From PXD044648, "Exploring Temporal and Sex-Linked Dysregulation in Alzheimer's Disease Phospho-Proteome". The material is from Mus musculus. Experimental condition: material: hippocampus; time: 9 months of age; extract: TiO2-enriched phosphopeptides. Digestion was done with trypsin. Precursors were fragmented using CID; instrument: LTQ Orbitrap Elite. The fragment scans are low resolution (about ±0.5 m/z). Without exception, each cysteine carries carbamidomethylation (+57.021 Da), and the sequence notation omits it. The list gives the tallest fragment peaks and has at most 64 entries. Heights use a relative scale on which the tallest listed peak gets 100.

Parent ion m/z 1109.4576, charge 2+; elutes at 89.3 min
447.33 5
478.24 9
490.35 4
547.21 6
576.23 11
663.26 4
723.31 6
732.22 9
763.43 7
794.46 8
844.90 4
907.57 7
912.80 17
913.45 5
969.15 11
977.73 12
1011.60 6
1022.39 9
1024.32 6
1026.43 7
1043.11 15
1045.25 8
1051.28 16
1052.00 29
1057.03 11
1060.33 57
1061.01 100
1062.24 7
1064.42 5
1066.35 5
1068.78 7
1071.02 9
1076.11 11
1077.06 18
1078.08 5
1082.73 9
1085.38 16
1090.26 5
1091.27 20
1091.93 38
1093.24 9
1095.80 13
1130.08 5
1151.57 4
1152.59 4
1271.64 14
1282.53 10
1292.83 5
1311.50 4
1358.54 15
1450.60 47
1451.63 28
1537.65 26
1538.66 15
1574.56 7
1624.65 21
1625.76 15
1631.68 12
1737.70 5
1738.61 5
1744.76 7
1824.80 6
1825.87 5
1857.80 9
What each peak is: 447.33 [y4] | 723.31 [y6 +M[+15.9949]E] | 794.46 [y7 +A] | 907.57 [y8 +L] | 1022.39 [y9 +D] | 1151.57 [y10 +E] | 1282.53 [y11 +M] | 1450.60 [y13 +PA] | 1537.65 [y14 +S] | 1624.65 [y15 +S] | 1737.70 [y16 +L] | 1824.80 [y17 +S] | 912.80 [y17++] | 977.73 [y18++ +E] | 1311.50 [b12] | 663.26 [b6-H2O] | 576.23 [y5 or b5-H2O] | 1060.33 [precursor-H3PO4++] | 1451.63 [y13 iso1] | 1538.66 [y14 iso1] | 1625.76 [y15 iso1] | 1738.61 [y16 iso1] | 1825.87 [y17 iso1]
Peptide matches:
* S[+79.9663]PESLSSPAMEDLAM[+15.9949]EWGGK, probability 98%
Modified residues: phosphorylation on S1 and oxidation on M15 | Monoisotopic mass: 2216.9007 Da | Matched intensity: 39% | Source protein: Microtubule-associated protein 1A (Map1a, Q9QYR6) | Protein positions: 1310-1329 | Species: Mus musculus | Stretches of unproven order: S1-P2, P8-A9, M15-E16, W17-K20